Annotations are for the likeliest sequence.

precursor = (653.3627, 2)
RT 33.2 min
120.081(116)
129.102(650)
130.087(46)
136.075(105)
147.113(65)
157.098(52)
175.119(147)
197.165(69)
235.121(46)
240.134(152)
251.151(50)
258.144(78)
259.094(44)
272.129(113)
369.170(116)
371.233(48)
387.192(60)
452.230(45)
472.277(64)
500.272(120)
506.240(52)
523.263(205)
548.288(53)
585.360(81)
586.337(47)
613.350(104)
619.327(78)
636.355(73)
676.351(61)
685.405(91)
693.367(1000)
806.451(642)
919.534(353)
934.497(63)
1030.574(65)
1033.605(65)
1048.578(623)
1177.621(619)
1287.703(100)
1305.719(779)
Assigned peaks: 693.37 (y6) | 1305.72 (precursor) | 806.45 (y7) | 1048.58 (y9) | 1177.62 (y10) | 919.53 (y8) | 523.26 (y4) | 240.13 (b2-H2O) | 175.12 (y1) | 500.27 (b4) | 136.08 (Imm-Y) | 613.35 (b5) | 585.36 (a5) | 619.33 (y5-NH3) | 258.14 (b2) | 1030.57 (y9-H2O) | 472.28 (a4) | 387.19 (b3) | 506.24 (y4-NH3) | 452.23 (y3) | 259.09 (EE internal)
Candidate: KEELIGIAYNR (confidence 99%)
PTMs: none; Bond coverage: 8 of 10; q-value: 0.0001; Organism: Homo sapiens

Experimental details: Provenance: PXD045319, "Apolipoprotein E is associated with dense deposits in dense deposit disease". Species of origin: Homo sapiens. Recorded for this sample: material: laser-microdissected glomeruli (FFPE kidney biopsy). Enzyme: trypsin.